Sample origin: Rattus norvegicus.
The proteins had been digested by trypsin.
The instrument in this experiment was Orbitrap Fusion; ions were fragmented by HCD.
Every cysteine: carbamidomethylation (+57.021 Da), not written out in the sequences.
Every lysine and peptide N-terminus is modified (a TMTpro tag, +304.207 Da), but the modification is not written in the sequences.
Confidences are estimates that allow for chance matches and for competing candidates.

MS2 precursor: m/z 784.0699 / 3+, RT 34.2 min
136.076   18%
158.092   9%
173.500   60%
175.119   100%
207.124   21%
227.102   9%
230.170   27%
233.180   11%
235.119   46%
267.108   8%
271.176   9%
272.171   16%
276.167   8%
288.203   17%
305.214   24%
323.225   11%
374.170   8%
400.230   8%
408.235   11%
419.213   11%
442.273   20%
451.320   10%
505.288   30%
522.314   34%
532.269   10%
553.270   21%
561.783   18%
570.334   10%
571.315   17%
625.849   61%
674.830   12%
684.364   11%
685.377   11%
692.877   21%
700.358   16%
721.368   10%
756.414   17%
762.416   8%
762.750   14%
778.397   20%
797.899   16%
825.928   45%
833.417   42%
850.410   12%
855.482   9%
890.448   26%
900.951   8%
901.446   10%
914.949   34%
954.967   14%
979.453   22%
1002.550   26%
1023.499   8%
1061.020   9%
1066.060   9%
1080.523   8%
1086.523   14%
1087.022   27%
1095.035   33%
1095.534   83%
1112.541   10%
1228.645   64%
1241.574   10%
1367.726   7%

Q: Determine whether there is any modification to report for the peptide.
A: No modifications to list.

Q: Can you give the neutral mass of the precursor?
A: The neutral mass is 2349.188 Da, from (m/z − 1.00728) × 3.

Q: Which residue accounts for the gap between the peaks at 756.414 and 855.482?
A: The gap equals 99.068 and corresponds to valine (V), which has a residue mass of 99.068.

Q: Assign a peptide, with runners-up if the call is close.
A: HEEHERPEFVAYPHLR, 0.99

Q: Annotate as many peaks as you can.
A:
| m/z | ion |
|---|---|
| 175.119 | y1 |
| 288.203 | y2 |
| 522.314 | y4 |
| 685.377 | y5 |
| 756.414 | y6 |
| 855.482 | y7 |
| 1002.550 | y8 |
| 1228.645 | y10 |
| 692.877 | y11++ |
| 825.928 | y13++ |
| 890.448 | y14++ |
| 954.967 | y15++ |
| 442.273 | b1 |
| 571.315 | b2 |
| 700.358 | b3 |
| 419.213 | b4++ |
| 561.783 | b6++ |
| 674.830 | b8++ |
| 797.899 | b10++ |
| 833.417 | b11++ |
| 914.949 | b12++ |
| 158.092 | y1-NH3 |
| 271.176 | y2-NH3 |
| 408.235 | y3-NH3 |
| 505.288 | y4-NH3 |
| 1367.726 | y11-NH3 |
| 684.364 | y11-NH3++ |
| 553.270 | b6-NH3++ |
| 1023.499 | b14-NH3++ |
| 778.397 | precursor-NH3+++ |
| 207.124 | internal-PH-CO |
| 227.102 | internal-PE |
| 235.119 | internal-PH |
| 267.108 | internal-EH |
| 374.170 | internal-PEF |
| 136.076 | immonium Y |
| 305.214 | whole tag |

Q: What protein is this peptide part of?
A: Cytochrome c oxidase subunit 6A1, mitochondrial (Cox6a1, P10818), residues 65 to 80.